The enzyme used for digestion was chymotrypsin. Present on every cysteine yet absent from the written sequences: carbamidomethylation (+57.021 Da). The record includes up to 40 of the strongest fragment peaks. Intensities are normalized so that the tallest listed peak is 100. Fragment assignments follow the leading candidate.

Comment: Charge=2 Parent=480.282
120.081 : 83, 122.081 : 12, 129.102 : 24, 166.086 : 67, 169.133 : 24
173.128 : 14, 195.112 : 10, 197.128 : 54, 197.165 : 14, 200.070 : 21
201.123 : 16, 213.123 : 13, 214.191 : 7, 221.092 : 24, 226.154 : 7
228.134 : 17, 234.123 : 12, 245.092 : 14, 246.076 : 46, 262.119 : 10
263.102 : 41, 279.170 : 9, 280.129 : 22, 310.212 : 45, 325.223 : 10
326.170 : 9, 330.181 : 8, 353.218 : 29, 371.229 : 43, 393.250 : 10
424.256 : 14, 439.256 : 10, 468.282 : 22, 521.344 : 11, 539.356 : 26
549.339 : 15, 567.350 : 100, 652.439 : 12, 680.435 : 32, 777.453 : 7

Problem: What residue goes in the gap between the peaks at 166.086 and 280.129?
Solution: gap=114.043; residue=asparagine (N); residue mass=114.043

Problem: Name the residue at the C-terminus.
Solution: The residue is phenylalanine (F).

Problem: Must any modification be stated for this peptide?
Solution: No.

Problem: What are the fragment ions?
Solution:
ion	m/z
y1	166.086
y2	280.129
b3	371.229
b4	468.282
b5	567.350
b6	680.435
y2-H2O	262.119
y2-NH3	263.102
b3-H2O	353.218
b5-H2O	549.339
b7-NH3	777.453
a2	214.191
a5	539.356
a6	652.439
internal PV-CO	169.133
internal PV	197.128
internal IN	228.134
internal PVI	310.212
internal EPV	326.170
internal PVIN	424.256
internal IEPV	439.256
imm. F	120.081

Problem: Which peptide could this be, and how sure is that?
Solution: KIEPVINF (99%)

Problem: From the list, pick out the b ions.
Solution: b3, b4, b5 and b6.

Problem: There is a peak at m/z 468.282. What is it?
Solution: The signal at m/z 468.282 is annotated b4: the first 4 residues (KIEP), charge 1+.

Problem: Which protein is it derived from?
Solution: WSN domain-containing protein (moa-1, C3JXD8), residues 519 to 526.